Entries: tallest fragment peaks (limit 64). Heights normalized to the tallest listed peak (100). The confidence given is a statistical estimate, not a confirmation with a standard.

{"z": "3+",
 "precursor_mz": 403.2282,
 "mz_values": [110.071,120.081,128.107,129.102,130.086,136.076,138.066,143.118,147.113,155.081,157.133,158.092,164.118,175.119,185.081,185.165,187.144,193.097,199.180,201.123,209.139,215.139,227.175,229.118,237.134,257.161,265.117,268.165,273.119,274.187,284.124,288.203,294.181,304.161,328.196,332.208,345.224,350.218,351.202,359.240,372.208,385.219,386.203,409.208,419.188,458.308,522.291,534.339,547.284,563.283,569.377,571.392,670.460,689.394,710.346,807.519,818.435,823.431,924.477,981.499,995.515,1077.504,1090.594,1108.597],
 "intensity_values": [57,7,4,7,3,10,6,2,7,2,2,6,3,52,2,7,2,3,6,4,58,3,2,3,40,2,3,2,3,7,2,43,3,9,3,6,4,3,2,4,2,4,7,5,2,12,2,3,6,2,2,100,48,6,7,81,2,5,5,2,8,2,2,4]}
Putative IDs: {"VLATLYKDER": "99%"}
Calculated mass: 1206.6608 Da
Backbone bonds with an ion: 9 of 9
Order taken from the database: none
Assignments: {"immonium Y": 136.076, "y1-NH3": 158.092, "y1": 175.119, "a2": 185.165, "y2": 304.161, "y3": 419.188, "y4": 547.284, "y5": 710.346, "y6": 823.431, "y7": 924.477, "y8": 995.515, "y9-H2O": 1090.594, "y9": 1108.597}

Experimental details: The sample originates from Nicotiana benthamiana. Protein digestion was performed with trypsin. Note that fragments of known charge are reported as if singly charged.